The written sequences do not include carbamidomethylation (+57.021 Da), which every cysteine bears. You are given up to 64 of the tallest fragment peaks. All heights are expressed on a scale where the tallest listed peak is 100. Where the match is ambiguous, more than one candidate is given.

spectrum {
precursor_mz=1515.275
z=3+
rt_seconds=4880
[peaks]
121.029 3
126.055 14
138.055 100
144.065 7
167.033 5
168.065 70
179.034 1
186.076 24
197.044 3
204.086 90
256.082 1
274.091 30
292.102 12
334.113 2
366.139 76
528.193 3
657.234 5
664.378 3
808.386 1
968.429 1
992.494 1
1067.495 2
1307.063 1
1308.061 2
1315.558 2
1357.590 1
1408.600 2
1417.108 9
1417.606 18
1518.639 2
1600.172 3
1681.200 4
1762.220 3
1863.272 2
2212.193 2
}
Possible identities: no confident match
Neutral mass: 4542.803 Da

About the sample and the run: Organism(s): Equus caballus. The sample: material: pregnant mare serum gonadotropin product; product: company D. Protein cleavage by trypsin. Analysis was carried out on Q Exactive.